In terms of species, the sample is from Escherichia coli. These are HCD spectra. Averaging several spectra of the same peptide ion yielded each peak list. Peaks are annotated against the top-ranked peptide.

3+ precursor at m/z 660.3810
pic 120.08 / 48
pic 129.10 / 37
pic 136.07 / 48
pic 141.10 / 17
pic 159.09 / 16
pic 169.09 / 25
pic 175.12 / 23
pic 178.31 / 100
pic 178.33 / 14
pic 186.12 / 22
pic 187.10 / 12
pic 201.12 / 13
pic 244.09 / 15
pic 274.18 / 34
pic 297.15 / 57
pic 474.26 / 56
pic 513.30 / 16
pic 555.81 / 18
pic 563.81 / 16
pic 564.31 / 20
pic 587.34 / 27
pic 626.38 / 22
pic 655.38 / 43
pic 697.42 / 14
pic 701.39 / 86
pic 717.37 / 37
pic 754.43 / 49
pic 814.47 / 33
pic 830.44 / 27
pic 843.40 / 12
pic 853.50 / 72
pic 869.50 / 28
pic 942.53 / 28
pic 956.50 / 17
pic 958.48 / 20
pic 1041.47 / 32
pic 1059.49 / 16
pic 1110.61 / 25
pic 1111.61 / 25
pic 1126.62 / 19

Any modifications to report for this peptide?
Yes, as follows: oxidation on V9.

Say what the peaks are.
175.12 → y1 +R
274.18 → y2 +V
474.26 → y4 +AE
587.34 → y5 +I
701.39 → y6 +N
814.47 → y7 +I
942.53 → y8 +Q
1110.61 → y10 +PA
555.81 → y10(2+)
513.30 → b5
626.38 → b6 +I
697.42 → b7 +A
754.43 → b8 +G
869.50 → b9 +V[Oxidation]
141.10 → int. PA-CO
169.09 → int. PA
297.15 → int. PAQ
1111.61 → y10 M+1

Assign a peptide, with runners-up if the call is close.
#1 KVVADIAGV[Oxidation]PAQINIAEVR: 0.99

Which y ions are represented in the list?
y1, y2, y4, y5, y6, y7, y8 and y10.

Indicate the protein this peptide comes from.
Small ribosomal subunit protein uS3 (rpsC, P0A7V3), residues 89 to 107.

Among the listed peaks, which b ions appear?
b5, b6, b7, b8 and b9.